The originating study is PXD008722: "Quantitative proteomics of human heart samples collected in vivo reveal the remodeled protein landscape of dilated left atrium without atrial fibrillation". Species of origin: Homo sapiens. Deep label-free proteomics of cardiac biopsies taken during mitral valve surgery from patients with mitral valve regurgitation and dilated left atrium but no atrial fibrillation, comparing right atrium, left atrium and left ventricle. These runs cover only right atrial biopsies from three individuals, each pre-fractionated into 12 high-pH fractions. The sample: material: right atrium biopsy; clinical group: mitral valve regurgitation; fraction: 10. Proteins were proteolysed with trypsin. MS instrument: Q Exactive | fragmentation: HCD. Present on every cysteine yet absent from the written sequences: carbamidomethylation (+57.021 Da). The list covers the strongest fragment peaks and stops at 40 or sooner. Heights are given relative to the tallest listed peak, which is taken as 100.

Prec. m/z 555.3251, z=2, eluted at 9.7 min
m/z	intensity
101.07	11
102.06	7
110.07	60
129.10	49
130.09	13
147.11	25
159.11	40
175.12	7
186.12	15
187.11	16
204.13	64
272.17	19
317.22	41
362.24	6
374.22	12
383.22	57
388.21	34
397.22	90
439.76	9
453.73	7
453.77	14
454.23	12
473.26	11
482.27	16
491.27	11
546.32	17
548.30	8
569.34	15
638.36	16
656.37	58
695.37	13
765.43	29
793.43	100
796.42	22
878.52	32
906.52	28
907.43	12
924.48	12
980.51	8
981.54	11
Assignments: y1 +K 147.11, y2 +G 204.13, y3 +I 317.22, b5 569.34, b6 +S 656.37, b7 +H 793.43, b7++ 397.22, b8 +I 906.52, b9++ +G 482.27, y1-H2O 129.10, y1-NH3 130.09, y2-H2O 186.12, y2-NH3 187.11, b6-H2O 638.36, b7-H2O++ 388.21, b9-H2O++ 473.26, a7 765.43, a8 878.52, precursor-H2O++ 546.32, E immonium 102.06, H immonium 110.07
First choice: AREVISHIGK 99%
Mods: none
Molecular formula: C48H84N16O14
Mass error: +0.3 ppm
Explained intensity: 72%
Bond coverage: 5 of 9
Source protein: Syntaxin-18 (STX18, Q9P2W9)
Protein positions: 53-62
Observed mass: 1108.636 Da
Likely co-fragmented peptide: SVQTFADKSK, 2+, precursor 555.79. Ions: y3 362.24, y5 548.30, y6 695.37, y7 796.42, y8 924.48